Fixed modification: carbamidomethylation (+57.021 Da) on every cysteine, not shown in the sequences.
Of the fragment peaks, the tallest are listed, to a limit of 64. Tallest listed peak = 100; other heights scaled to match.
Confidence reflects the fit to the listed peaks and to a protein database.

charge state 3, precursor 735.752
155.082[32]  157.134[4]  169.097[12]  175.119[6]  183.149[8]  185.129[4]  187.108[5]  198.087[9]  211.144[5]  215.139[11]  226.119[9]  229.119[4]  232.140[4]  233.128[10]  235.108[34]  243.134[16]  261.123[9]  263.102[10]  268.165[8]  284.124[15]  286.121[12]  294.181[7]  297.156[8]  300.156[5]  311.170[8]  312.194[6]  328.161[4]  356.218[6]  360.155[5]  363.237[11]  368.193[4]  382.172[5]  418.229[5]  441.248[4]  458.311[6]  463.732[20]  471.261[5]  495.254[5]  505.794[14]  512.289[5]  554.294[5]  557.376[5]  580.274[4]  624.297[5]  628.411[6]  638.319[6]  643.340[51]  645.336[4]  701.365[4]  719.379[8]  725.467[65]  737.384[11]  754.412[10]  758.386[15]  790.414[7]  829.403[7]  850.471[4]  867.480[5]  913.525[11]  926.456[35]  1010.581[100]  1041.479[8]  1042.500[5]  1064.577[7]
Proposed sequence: LELANGGVIGGTIPGMPAVLLGR
Estimated probability: 0.99
Modifications: none; Formula: C98H169N27O28S; Calculated monoisotopic mass: 2204.2351 Da; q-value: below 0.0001; Protein's organism: Ruegeria pomeroyi
Explained peaks:
175.119 → y1
232.140 → y2
458.311 → y4
557.376 → y5
628.411 → y6
725.467 → y7
363.237 → y7++
913.525 → y9
1010.581 → y10
505.794 → y10++
243.134 → b2
356.218 → b3
754.412 → b8
638.319 → b7-NH3
737.384 → b8-NH3
850.471 → b9-NH3
1064.577 → b12-H2O
215.139 → a2
155.082 → internal-PG
157.134 → internal-LA-CO
169.097 → internal-PA
183.149 → internal-IP-CO
185.129 → internal-LA
211.144 → internal-IP
268.165 → internal-IPG
286.121 → internal-PGM
294.181 → internal-TIP-H2O
312.194 → internal-TIP
328.161 → internal-NGGV
Looks chimeric with: DFPYPLTFALDPADPQAAEK (3+, m/z 736.03): b2 263.102, b3 360.155, y4 418.229, y6 643.340, y8 829.403, y9 926.456, y10 1041.479

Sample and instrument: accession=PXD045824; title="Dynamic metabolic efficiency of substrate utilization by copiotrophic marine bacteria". The study covers Alteromonas macleodii and Ruegeria pomeroyi DSS-3. Recorded for this sample: strain: DSS-3; material: cells; medium: acetate. Peptides were produced with trypsin as the protease. Which instrument? Orbitrap Fusion.